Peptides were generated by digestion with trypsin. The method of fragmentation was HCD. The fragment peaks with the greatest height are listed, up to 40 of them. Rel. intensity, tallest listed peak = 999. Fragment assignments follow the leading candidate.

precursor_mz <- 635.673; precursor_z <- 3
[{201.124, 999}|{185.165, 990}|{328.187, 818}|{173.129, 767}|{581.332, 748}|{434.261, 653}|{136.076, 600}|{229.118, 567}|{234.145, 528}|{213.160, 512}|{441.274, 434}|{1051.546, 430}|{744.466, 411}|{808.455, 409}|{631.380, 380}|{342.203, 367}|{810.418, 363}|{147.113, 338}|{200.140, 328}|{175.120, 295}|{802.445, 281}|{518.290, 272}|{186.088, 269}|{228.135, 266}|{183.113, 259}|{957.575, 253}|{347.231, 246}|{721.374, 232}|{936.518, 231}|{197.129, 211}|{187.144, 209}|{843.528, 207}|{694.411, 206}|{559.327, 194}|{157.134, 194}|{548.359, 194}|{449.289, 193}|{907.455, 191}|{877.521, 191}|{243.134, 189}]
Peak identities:
147.11  y1
173.13  int SL-CO
183.11  int SL-H2O
185.17  a2
186.09  int GQ
200.14  int NL-CO
201.12  int SL
213.16  b2
228.14  int NL
229.12  int ID
234.15  y2
328.19  b3
342.20  int IDL
347.23  y3
434.26  y4
441.27  b4
581.33  y5
694.41  y6
808.46  y7
936.52  y9
1051.55  y10
Leading candidate: VIDLLDGQDGANLFSLSK - almost certain
PTMs: none | Molecular formula: C84H137N21O29 | Share of listed intensity explained: 67% | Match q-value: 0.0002 | Stretches of unproven order: V1-I2, L5-Q8, G10-A11